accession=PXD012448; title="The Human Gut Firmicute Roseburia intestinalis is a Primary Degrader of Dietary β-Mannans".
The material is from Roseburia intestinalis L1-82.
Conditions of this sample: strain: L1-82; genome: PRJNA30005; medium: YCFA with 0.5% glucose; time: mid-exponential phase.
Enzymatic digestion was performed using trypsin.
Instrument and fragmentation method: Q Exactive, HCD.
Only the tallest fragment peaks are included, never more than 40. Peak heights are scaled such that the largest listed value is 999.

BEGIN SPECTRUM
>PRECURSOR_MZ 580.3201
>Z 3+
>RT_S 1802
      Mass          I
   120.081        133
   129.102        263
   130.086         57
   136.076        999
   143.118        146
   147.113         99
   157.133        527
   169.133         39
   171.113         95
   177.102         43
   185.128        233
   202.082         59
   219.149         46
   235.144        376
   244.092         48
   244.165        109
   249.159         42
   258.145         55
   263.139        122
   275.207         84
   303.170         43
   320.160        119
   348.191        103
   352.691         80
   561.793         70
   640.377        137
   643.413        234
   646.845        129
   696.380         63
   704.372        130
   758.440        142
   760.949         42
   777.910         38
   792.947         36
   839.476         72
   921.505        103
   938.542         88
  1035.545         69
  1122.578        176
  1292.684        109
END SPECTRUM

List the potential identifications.
ALYVGLSNYDGPTLKK
ID confidence: 0.99
Other contenders: none close

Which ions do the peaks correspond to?
147.113 y1, 275.207 y2, 643.413 y6, 758.440 y7, 921.505 y8, 1035.545 y9, 1122.578 y10, 561.793 y10^2, 1292.684 y12, 646.845 y12^2, 696.380 y13^2, 777.910 y14^2, 185.128 b2, 348.191 b3, 129.102 y1-H2O, 130.086 y1-NH3, 157.133 a2, 143.118 internal GL-CO, 171.113 internal GL, 202.082 internal SN, 235.144 internal YV-CO, 258.145 internal GLS, 263.139 internal YV, 320.160 internal YVG, 136.076 Imm-Y

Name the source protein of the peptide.
L-glyceraldehyde 3-phosphate reductase (gpr_2, C7G8F9), residues 161 to 176.

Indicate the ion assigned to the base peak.
m/z 136.076 corresponds to Imm-Y, i.e. the immonium ion of tyrosine.

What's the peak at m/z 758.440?
The signal at m/z 758.440 is annotated y7: the last 7 residues (DGPTLKK), charge 1+.

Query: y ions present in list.
y1, y2, y6, y7, y8, y9, y10, y12, y13 and y14.